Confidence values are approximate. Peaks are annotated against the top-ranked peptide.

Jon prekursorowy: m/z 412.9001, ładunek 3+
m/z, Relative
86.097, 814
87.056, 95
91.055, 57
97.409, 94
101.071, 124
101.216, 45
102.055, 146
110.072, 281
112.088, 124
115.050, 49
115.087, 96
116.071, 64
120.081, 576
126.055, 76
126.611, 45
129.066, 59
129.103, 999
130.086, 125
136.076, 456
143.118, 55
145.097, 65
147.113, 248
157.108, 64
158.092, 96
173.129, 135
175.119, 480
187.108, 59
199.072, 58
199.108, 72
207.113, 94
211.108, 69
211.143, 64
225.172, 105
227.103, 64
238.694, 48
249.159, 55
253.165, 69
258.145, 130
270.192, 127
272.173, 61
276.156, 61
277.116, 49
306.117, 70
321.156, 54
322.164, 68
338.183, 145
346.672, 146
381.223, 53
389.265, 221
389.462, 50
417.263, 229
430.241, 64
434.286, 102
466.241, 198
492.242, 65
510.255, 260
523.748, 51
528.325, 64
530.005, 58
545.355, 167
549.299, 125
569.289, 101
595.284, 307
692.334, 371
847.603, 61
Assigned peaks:
- 175.119: y1 +R
- 338.183: y2 +Y
- 466.241: y3 +Q
- 595.284: y4 +E
- 692.334: y5 +P
- 346.672: y5²⁺
- 270.192: b2 +RL
- 417.263: b3 +F
- 545.355: b4 +K
- 157.108: y1-H2O
- 158.092: y1-NH3
- 321.156: y2-NH3
- 253.165: b2-NH3
- 528.325: b4-NH3
- 389.265: a3
- 199.108: int. PE-CO
- 227.103: int. PE
- 86.097: imm L/I
- 101.071: imm Q
- 102.055: imm E
- 112.088: imm R-NH3
- 120.081: imm F
- 136.076: imm Y
Best match: RLFKPEQYR, probability 99%
Calculated mass: 1235.6775 Da; Cleavages seen: 7 of 8; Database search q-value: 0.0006; Observed mass: 1235.678 Da; Residues whose order the peaks leave open: R1-L2

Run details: enzyme=trypsin. Fragmentation: HCD; instrument: Q Exactive.